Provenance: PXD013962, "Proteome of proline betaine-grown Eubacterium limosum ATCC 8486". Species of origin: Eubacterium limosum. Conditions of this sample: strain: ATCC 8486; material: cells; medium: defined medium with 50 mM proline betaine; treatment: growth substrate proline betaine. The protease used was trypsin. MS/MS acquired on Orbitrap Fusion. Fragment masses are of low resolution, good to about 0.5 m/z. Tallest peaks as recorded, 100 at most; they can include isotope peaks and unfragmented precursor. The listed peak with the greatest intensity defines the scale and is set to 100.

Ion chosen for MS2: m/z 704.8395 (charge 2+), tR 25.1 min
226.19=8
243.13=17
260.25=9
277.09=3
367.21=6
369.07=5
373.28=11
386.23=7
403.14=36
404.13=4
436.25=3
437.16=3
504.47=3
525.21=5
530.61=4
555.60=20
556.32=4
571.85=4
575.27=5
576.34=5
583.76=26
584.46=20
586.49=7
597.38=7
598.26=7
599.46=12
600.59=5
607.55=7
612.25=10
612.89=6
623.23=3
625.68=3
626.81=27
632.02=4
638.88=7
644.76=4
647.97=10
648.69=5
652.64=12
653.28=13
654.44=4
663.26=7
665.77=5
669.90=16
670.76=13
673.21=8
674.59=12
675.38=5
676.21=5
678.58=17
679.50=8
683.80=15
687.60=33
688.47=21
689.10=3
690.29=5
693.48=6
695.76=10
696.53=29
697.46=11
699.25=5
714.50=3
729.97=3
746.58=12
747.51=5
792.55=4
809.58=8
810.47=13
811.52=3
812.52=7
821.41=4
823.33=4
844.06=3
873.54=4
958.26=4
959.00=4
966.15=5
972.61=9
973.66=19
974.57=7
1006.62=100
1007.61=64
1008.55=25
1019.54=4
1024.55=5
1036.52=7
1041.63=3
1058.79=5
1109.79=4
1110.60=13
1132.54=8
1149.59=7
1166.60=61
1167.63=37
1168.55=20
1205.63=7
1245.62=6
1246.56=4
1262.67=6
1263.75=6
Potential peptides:
* NQC(+57.02)PYC(+57.02)GGVLLK - firm
Modified residues: carbamidomethylation on C3 and carbamidomethylation on C6 | Molecular formula: C60H97N17O18S2 | Backbone bonds with an ion: 8 of 11 | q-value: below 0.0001 | Order not fixed by the main ion series: P4-Y5, G7-V9
Interpreted peaks: y2 at 260.25, y3 at 373.28, y6 at 586.49, y7 at 746.58, y9 at 1006.62, y10 at 1166.60, y10++ at 583.76, y11++ at 647.97, b2 at 243.13, b3 at 403.14, b5 at 663.26, b6 at 823.33, b9 at 1036.52, b11 at 1262.67, b2-NH3 at 226.19, b3-NH3 at 386.23, b10-NH3 at 1132.54, b11-NH3 at 1245.62, prec-H2O++ at 695.76, b3 isotope at 404.13, y7 isotope at 747.51, y9 isotope at 1007.61, y10 isotope at 1167.63, b11-NH3 isotope at 1246.56